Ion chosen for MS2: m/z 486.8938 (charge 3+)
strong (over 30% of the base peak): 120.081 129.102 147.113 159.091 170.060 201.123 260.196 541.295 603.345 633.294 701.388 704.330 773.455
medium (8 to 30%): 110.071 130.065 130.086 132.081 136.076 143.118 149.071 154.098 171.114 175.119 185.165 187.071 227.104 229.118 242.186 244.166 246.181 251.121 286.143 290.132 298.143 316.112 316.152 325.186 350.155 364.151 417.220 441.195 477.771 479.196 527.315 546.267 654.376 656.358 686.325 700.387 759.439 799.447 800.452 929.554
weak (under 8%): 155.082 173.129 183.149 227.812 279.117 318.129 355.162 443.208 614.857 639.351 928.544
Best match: MFAEYLASENQR (confident, 99%)
Theoretical neutral mass: 1457.6609 Da
Bond coverage: 8 of 11
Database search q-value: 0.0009
Source protein: Coatomer subunit epsilon (Cope, O89079)
Location: 86-97
Measured neutral mass: 1457.660 Da
Order taken from the database: M1-F2, Y5-L6, N10-Q11
Assigned peaks:
ion	m/z
imm. F	120.081
imm. Y	136.076
y1	175.119
a2	251.121
b2	279.117
b3	350.155
internal-AEY	364.151
y3	417.220
b4	479.196
y4	546.267
y5	633.294
y6-H2O	686.325
y6	704.330

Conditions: The sample under study is from Mus musculus. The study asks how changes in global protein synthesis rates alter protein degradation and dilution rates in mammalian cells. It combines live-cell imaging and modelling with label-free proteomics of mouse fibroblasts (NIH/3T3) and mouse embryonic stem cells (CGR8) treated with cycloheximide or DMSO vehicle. Protein digestion was performed with trypsin. Acquisition: HCD on Orbitrap Exploris 480.